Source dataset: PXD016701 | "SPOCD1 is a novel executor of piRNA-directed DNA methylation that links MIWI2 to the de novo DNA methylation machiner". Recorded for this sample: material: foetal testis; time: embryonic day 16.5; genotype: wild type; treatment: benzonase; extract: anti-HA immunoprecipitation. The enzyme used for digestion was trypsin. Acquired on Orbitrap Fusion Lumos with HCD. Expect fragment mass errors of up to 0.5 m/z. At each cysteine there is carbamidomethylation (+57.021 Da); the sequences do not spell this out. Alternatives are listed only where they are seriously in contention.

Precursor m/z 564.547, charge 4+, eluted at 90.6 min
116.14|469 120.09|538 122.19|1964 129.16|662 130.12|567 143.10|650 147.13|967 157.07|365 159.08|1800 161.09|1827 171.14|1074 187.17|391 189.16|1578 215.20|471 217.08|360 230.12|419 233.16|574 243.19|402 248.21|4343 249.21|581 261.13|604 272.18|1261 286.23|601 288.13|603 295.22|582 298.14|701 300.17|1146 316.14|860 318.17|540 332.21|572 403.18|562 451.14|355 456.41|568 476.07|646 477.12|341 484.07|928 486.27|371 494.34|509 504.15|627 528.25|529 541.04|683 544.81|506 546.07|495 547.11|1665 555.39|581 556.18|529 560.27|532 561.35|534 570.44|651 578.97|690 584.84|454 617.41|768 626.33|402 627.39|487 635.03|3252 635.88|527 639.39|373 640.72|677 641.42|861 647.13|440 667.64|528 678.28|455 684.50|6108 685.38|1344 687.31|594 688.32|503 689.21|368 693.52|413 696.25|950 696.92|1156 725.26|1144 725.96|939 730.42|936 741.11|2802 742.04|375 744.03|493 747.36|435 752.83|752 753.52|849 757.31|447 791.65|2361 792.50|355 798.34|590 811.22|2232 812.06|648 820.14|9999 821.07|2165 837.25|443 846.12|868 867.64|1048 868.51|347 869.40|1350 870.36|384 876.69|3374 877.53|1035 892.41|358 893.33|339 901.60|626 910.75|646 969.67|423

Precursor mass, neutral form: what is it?
2254.159 Da, found by subtracting 1.00728 from the m/z and multiplying the difference by 4.

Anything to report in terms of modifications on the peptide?
No modification to report.

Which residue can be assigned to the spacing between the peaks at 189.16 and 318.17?
Observed 129.01, residue mass 129.04, matched to glutamate (E).

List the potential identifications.
1. TSEWIGTIVEQHREILDTK | 99%

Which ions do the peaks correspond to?
| m/z | ion |
|---|---|
| 147.13 | y1 |
| 159.08 | imm W |
| 161.09 | a2 |
| 171.14 | b2-H2O |
| 189.16 | b2 |
| 248.21 | y2 |
| 300.17 | b3-H2O |
| 318.17 | b3 |
| 504.15 | b4 |
| 547.11 | y14+++ |
| 617.41 | b5 |
| 635.03 | y10++ |
| 684.50 | y11++ |
| 741.11 | y12++ |
| 791.65 | y13++ |
| 811.22 | y14-H2O++ |
| 820.14 | y14++ |
| 867.64 | y15-H2O++ |
| 876.69 | y15++ |